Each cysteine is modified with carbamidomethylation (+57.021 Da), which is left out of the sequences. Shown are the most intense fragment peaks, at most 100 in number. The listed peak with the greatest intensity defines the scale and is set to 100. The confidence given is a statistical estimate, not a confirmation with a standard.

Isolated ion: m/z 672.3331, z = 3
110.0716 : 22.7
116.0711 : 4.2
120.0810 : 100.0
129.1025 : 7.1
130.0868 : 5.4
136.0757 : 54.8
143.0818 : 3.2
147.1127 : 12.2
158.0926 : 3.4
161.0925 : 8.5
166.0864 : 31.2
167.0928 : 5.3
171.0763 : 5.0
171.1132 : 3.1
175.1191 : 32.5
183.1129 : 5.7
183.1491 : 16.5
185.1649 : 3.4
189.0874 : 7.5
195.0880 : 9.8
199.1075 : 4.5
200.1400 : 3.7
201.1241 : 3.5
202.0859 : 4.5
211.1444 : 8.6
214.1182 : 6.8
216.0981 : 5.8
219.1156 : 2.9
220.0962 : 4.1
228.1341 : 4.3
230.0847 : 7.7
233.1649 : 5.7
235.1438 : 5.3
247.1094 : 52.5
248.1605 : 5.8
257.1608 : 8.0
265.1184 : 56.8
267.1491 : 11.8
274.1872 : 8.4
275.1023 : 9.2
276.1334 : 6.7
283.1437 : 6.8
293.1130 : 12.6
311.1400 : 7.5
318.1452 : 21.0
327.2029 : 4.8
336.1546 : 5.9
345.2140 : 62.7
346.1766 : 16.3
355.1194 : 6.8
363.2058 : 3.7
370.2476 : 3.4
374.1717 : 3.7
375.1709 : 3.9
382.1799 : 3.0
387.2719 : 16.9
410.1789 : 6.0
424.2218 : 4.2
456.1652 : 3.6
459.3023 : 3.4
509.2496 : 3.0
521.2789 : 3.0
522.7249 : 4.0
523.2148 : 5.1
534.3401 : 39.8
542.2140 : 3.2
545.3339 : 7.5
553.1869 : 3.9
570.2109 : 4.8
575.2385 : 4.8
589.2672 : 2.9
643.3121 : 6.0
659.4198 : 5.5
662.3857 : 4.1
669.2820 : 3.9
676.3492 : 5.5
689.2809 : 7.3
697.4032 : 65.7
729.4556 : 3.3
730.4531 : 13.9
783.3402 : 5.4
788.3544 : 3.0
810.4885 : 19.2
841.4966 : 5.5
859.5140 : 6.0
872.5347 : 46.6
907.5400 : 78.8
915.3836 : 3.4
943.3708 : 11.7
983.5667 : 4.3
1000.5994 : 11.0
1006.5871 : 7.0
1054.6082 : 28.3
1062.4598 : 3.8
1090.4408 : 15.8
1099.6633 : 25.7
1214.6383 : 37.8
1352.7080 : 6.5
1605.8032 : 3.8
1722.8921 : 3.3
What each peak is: 110.0716 [imm. H]; 120.0810 [imm. F]; 136.0757 [imm. Y]; 158.0926 [y1-NH3]; 167.0928 [internal GH-CO]; 175.1191 [y1]; 183.1491 [internal PL-CO]; 195.0880 [internal GH]; 211.1444 [internal PL]; 214.1182 [internal VN]; 216.0981 [internal NT]; 257.1608 [y2-NH3]; 265.1184 [a2]; 274.1872 [y2]; 275.1023 [b2-H2O]; 283.1437 [internal YF-CO]; 293.1130 [b2]; 311.1400 [internal YF]; 355.1194 [internal GHC]; 370.2476 [y3-NH3]; 374.1717 [b3-H2O]; 387.2719 [y3]; 410.1789 [internal NTGH]; 424.2218 [internal LYF]; 456.1652 [internal TGHC]; 521.2789 [internal FPLY]; 534.3401 [y4]; 542.2140 [internal HCFP]; 589.2672 [b5-H2O]; 676.3492 [y10^2]; 697.4032 [y5]; 783.3402 [b7-H2O]; 810.4885 [y6]; 907.5400 [y7]; 943.3708 [b8-H2O]; 1054.6082 [y8]; 1090.4408 [b9-H2O]; 1214.6383 [y9]; 1605.8032 [y13-H2O]; 1722.8921 [y14]
Matches:
- EYVNTGHCFPLYFIVR [99%]
Chemical formula: C95H135N23O24S
Share of listed intensity explained: 58%
Backbone bonds with an ion: 11 of 15
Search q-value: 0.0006

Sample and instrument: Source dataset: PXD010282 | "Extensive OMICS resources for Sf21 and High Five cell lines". Organisms in this study: Spodoptera frugiperda and Trichoplusia ni. Experimental condition: strain: Sf21; material: cells; extract: tryptic peptides, high pH reversed-phase prefractionated; method: MaxQuant Andromeda peak list, HCD FTMS. The protease here was trypsin. The software merged each recognised isotope cluster into one peak at charge 1.